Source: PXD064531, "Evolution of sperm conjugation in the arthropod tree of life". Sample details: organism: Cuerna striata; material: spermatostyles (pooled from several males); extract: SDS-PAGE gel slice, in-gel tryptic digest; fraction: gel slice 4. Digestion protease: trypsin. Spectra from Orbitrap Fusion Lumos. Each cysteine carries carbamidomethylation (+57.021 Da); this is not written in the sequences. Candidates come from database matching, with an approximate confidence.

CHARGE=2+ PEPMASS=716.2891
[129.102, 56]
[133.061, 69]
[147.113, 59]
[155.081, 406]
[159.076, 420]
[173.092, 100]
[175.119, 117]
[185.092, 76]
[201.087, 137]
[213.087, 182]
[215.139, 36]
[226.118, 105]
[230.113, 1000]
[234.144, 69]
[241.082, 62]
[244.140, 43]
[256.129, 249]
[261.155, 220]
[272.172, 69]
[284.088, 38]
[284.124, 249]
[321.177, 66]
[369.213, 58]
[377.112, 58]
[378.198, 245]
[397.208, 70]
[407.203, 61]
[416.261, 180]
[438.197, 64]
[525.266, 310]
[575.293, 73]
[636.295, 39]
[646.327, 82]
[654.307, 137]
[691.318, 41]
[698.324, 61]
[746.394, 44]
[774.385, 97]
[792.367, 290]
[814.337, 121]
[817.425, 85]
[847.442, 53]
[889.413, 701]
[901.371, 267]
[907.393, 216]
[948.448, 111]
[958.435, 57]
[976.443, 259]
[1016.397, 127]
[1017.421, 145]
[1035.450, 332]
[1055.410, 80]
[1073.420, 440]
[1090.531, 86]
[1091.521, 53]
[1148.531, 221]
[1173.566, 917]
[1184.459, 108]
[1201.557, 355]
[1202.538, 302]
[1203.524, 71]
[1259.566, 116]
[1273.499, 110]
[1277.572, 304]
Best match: SAAEGDSCEFGSSK (0.99)
PTMs: only the fixed ones
Molecular formula: C56H86N16O26S
Calculated monoisotopic mass: 1430.5620 Da
Mass error: +1.2 ppm
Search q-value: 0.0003
From protein: Phosphate carrier protein, mitochondrial (g.14642, A0A1B6FKJ6)
Position in protein: 42-55
Peak identities: {"y1": 147.113, "y2": 234.144, "y3": 321.177, "y4": 378.198, "y5": 525.266, "y6": 654.307, "y7": 814.337, "y8": 901.371, "y9": 1016.397, "y10": 1073.420, "y12": 1273.499, "b2": 159.076, "b3": 230.113, "y1-H2O": 129.102, "y6-H2O": 636.295, "y10-H2O": 1055.410, "y11-H2O": 1184.459, "internal SCE": 377.112}